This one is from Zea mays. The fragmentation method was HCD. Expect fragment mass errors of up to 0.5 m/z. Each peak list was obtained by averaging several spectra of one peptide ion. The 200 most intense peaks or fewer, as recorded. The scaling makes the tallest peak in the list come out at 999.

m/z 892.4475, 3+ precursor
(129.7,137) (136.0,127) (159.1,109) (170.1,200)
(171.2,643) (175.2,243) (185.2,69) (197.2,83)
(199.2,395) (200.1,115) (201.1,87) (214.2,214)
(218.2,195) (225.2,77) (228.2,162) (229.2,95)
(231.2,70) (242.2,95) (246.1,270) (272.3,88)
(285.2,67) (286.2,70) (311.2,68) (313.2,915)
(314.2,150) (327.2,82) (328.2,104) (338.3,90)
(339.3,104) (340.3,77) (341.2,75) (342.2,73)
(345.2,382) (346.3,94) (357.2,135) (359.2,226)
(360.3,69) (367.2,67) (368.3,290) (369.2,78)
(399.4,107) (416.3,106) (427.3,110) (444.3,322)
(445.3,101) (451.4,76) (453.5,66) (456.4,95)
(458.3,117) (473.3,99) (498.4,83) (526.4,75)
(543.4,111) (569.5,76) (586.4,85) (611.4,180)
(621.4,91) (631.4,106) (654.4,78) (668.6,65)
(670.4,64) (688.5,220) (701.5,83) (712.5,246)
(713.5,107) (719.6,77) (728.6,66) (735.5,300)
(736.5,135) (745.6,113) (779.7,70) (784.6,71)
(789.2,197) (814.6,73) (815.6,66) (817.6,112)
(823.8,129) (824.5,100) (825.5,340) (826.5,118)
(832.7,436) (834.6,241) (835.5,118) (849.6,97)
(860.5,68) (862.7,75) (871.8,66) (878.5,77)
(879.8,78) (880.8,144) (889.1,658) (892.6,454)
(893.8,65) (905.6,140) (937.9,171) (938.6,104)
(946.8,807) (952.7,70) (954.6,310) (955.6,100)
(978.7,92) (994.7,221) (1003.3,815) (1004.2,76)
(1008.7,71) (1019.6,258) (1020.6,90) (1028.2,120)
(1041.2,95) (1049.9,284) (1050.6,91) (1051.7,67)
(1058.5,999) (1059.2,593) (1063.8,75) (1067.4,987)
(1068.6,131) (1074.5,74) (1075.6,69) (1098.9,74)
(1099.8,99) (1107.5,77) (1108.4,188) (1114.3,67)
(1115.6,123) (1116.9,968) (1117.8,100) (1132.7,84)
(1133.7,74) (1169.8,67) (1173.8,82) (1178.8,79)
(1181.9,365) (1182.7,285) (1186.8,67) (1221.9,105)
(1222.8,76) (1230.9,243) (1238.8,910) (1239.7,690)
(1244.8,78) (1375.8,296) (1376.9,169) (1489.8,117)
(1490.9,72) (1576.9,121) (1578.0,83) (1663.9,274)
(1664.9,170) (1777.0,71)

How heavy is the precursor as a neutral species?
Mass (neutral) 2674.321 Da, computed as (m/z − 1.00728) × 3.

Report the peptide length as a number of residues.
The peptide has 23 residues.

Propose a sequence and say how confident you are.
1. VVNMVQLDISSNHGNLELTC[Carbamidomethyl]IYR, 0.99

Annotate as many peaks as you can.
ion	m/z
Imm-Y	136.0
a_2	171.2
y_1	175.2
b_2	199.2
a_3	285.2
b_3	313.2
y_2	338.3
b_4-NH3	427.3
b_4	444.3
b_4 isotope	445.3
y_3	451.4
b_5	543.4
y_4	611.4
b_6-NH3	654.4
y_11++	688.5
y_5	712.5
y_5 isotope	713.5
b_13++	719.6
y_12++	745.6
b_7	784.6
y_13++	789.2
y_6	825.5
y_6 isotope	826.5
y_14++	832.7
y_15++	889.1
y_16++	946.8
y_7	954.6
y_7 isotope	955.6
y_17++	1003.3
y_8-NH3	1050.6
y_8-NH3 isotope	1051.7
y_18++ or y_8	1067.4
b_10	1099.8
y_19++	1116.9
y_9	1181.9
y_9 isotope	1182.7
b_11	1186.8
y_10	1238.8
y_10 isotope	1239.7
y_11	1375.8
y_11 isotope	1376.9
y_12	1489.8
y_12 isotope	1490.9
y_13	1576.9
y_13 isotope	1578.0
y_14	1663.9
y_14 isotope	1664.9
y_15	1777.0

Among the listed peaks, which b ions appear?
b2, b3, b4, b5, b7, b10, b11 and b13.

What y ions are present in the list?
y1, y2, y3, y4, y5, y6, y7, y9, y10, y11, y12, y13, y14, y15, y16, y17 and y19.

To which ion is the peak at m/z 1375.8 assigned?
Ion: y_11. m/z: 1375.8. Corresponds to the last 11 residues (HGNLELTCIYR), charge 1+.